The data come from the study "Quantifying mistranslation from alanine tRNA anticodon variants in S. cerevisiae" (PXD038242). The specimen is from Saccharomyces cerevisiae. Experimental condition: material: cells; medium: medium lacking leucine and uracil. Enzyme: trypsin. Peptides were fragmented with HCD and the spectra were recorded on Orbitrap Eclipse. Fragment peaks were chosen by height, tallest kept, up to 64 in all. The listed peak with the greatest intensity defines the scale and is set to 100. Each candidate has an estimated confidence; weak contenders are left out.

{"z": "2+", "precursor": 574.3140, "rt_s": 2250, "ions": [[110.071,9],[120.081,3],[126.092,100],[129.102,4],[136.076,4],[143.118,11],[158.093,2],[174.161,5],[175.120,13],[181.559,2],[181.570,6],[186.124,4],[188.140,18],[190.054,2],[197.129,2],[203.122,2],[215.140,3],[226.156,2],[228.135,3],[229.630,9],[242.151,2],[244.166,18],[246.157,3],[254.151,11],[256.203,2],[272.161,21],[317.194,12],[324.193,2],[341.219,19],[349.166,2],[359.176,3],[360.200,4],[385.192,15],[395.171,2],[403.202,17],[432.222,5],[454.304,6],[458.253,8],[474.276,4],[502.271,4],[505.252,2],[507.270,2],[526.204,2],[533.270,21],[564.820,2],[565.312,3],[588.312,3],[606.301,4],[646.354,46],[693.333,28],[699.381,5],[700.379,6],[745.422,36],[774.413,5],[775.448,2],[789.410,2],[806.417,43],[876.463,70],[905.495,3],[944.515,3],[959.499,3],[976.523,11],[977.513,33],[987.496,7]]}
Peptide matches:
1) K[Acetyl]TMVLTDAAR - 0.99
PTMs: acetylation on K1
Formula: C48H86N14O16S
Mass error: +5.9 ppm
Explained intensity: 65%
Source protein: Mitochondrial inner membrane i-AAA protease supercomplex subunit YME1 (YME1, P32795)
Residues: 525-534
Species: Saccharomyces cerevisiae
Neutral mass: 1146.613 Da
Matched peaks: 126.092 (Imm-K(ac)-NH3), 143.118 (a1), 158.093 (y1-NH3), 175.120 (y1), 197.129 (int(LT-H2O)), 215.140 (int(LT)), 244.166 (a2), 246.157 (y2), 254.151 (b2-H2O), 272.161 (b2), 317.194 (y3), 385.192 (b3-H2O), 403.202 (b3), 432.222 (y4), 474.276 (a4), 502.271 (b4), 533.270 (y5), 565.312 (parent-H2O(2+)), 646.354 (y6), 699.381 (b6-NH3), 745.422 (y7), 876.463 (y8), 959.499 (y9-H2O), 977.513 (y9)